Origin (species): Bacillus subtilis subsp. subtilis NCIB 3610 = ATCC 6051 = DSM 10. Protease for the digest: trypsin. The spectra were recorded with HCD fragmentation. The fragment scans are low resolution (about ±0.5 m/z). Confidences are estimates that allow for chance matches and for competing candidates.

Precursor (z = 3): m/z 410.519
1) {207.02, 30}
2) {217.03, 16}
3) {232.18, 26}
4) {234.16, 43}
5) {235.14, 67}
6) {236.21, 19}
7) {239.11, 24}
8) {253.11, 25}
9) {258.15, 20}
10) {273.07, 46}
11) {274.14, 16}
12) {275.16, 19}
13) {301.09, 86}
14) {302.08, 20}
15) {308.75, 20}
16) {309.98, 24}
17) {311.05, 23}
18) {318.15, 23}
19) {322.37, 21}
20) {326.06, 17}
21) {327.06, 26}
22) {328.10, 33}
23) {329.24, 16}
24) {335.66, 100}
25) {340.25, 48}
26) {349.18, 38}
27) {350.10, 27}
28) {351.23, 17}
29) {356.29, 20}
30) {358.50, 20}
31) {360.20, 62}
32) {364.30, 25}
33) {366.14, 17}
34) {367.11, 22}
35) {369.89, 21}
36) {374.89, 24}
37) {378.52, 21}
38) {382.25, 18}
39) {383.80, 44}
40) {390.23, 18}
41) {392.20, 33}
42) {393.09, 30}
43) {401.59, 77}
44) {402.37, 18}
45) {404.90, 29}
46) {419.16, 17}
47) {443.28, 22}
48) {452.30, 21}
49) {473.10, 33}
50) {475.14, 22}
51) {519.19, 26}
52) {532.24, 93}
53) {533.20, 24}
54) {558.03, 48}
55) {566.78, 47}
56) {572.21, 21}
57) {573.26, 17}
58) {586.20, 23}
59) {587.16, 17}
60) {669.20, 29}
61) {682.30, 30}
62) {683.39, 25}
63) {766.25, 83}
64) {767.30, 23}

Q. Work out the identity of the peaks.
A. 232.18 = y2 +GR, 475.14 = y5 +GGE, 532.24 = y6 +G, 669.20 = y7 +H, 766.25 = y8 +P, 383.80 = y8(2+), 452.30 = y9(2+) +H, 340.25 = y10(3+) +D, 566.78 = y11(2+) +N, 327.06 = b3 +PND, 533.20 = y6+i, 767.30 = y8+i

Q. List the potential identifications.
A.
1. PNDHPHGGGEGR, probability 99%

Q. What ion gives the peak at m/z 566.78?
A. The ion y11(2+) accounts for m/z 566.78: the last 11 residues (NDHPHGGGEGR), charge 2+.